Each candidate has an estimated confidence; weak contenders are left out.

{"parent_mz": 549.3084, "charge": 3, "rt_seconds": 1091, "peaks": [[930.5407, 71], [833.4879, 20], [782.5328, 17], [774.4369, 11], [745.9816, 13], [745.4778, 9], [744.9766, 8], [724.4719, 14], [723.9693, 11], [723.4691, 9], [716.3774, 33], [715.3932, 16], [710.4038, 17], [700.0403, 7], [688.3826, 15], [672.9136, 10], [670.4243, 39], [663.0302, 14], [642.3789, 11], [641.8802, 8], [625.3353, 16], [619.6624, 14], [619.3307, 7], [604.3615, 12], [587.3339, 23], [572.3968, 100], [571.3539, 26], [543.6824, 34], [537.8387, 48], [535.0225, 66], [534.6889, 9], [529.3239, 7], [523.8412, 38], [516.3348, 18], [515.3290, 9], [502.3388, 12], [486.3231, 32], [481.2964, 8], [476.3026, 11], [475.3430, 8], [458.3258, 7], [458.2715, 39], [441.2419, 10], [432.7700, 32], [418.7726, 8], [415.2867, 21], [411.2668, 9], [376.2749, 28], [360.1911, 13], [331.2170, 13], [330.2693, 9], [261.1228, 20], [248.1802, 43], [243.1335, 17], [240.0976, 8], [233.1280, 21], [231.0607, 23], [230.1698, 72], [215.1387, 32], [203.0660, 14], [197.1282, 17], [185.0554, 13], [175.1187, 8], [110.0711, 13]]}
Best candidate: DDAGK(tmt)PYVLPSVR
Match probability: 99%
Theoretical neutral mass: 1644.9038 Da
Error: -0.3 ppm
Explained intensity: 32%
Cleavages seen: 8 of 12
Protein match: Aspartate aminotransferase (CTHT_0000600, G0RYU4)
Species: Chaetomium thermophilum
Observed mass: 1644.903 Da
Order taken from the database: G4-K5, P10-V12
Fragment matches: y1+ = 175.12; y4+ = 458.27; y5+ = 571.35; y6+ = 670.42; y7+ = 833.49; y8+ = 930.54; y10++ = 672.91; b2+ = 231.06; b5+ = 716.38; y4-NH3+ = 441.24; a2+ = 203.07; a5+ = 688.38; internal PYV = 360.19; internal AGK(tmt) = 486.32; cleaved tag = 230.17

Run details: The sample comes from Thermochaetoides thermophila. Conditions of this sample: strain: CGMCC 3.17990; material: mycelium; medium: CCM medium; time: 3 days growth; temperature: 30, 50 and 55 °C mixed in one TMT set; fraction: 18. Digestion protease: trypsin. MS/MS on Q Exactive Plus, fragmentation by HCD.